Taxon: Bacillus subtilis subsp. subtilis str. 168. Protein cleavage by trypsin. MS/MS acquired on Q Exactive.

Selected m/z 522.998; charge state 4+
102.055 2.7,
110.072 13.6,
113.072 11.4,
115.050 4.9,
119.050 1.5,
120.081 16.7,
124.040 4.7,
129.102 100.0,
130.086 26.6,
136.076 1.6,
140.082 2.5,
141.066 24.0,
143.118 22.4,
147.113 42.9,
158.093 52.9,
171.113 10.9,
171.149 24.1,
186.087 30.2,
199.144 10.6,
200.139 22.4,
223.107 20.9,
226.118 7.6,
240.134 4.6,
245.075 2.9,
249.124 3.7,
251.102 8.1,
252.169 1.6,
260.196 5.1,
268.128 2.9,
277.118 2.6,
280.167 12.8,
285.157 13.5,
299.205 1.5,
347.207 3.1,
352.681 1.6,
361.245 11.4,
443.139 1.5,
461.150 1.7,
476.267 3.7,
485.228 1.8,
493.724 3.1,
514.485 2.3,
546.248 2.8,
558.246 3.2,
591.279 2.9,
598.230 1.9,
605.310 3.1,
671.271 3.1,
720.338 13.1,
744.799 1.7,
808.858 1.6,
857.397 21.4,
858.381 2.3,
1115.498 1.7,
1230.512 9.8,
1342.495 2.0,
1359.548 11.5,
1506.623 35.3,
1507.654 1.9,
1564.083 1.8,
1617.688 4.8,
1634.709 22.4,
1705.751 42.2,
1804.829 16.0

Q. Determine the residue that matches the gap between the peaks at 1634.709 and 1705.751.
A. The peaks are 71.042 apart, matching alanine (A) with residue mass 71.037.

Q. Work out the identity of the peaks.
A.
102.055	imm(E)
110.072	imm(H)
120.081	imm(F)
129.102	y1-H2O
130.086	y1-NH3
143.118	int(AV-CO)
147.113	y1
158.093	a2
171.113	int(AV)
171.149	int(VV-CO)
186.087	b2
199.144	int(VV)
200.139	int(AK)
245.075	int(ED)
249.124	int(FE-CO)
260.196	y2
268.128	b3-NH3
277.118	int(FE)
285.157	b3
299.205	int(VAK)
347.207	int(AKF)
361.245	y3
461.150	int(DEDT)
476.267	y4
493.724	y8²⁺
558.246	y9²⁺
605.310	y5
671.271	y11-H2O²⁺
720.338	y6
744.799	y12-H2O²⁺
808.858	y13-H2O²⁺
857.397	y7
1115.498	y9
1230.512	y10
1359.548	y11
1506.623	y12
1617.688	y13-NH3
1634.709	y13
1705.751	y14
1804.829	y15

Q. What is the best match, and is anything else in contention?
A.
- NAVVAKFEDEEHDEDTIK	almost certain

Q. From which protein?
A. Polyribonucleotide nucleotidyltransferase (pnp, P50849), residues 275 to 292.

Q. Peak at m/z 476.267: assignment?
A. That peak, m/z 476.267, is y4: the last 4 residues (DTIK), charge 1+.

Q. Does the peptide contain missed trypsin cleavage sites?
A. It contains 1, located after K6.